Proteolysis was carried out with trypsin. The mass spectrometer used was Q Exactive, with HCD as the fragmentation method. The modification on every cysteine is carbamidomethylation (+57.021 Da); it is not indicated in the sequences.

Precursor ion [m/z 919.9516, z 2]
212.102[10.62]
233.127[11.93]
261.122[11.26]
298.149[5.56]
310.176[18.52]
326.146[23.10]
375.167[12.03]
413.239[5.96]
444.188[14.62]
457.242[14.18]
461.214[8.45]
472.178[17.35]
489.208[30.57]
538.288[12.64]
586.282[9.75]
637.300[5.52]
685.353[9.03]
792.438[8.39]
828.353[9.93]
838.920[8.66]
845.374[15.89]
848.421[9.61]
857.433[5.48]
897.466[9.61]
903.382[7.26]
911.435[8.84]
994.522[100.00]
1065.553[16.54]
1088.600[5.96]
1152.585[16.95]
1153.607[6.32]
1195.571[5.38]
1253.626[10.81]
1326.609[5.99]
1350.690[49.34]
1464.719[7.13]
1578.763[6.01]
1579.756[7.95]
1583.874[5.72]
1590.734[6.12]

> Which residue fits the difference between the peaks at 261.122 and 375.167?
A residue mass of 114.043, that of asparagine (N), matches the observed gap of 114.045.

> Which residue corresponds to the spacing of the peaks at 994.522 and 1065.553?
The peaks are 71.031 apart, matching alanine (A) with residue mass 71.037.

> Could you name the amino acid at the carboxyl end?
K (lysine).

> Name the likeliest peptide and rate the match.
YPNNPTSAPPTLEFYK (very high, 99%)

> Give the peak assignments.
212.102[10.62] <int(PN)>
233.127[11.93] <a2>
261.122[11.26] <b2>
298.149[5.56] <?>
310.176[18.52] <y2>
326.146[23.10] <int(PNN)>
375.167[12.03] <b3>
413.239[5.96] <?>
444.188[14.62] <?>
457.242[14.18] <y3>
461.214[8.45] <a4>
472.178[17.35] <b4-17>
489.208[30.57] <b4>
538.288[12.64] <int(PPTLE)>
586.282[9.75] <y4>
637.300[5.52] <?>
685.353[9.03] <int(PPTLEF)>
792.438[8.39] <?>
828.353[9.93] <b8-17>
838.920[8.66] <?>
845.374[15.89] <b8>
848.421[9.61] <?>
857.433[5.48] <?>
897.466[9.61] <y7>
903.382[7.26] <?>
911.435[8.84] <parent-17^2+>
994.522[100.00] <y8>
1065.553[16.54] <y9>
1088.600[5.96] <?>
1152.585[16.95] <y10>
1153.607[6.32] <?>
1195.571[5.38] <?>
1253.626[10.81] <b12>
1326.609[5.99] <?>
1350.690[49.34] <y12>
1464.719[7.13] <y13>
1578.763[6.01] <y14>
1579.756[7.95] <y14 iso1>
1583.874[5.72] <?>
1590.734[6.12] <?>

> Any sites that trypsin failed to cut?
It has none.

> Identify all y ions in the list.
y2, y3, y4, y7, y8, y9, y10, y12, y13 and y14.

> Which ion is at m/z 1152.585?
For m/z 1152.585, the assignment is y10: the last 10 residues (SAPPTLEFYK), charge 1+.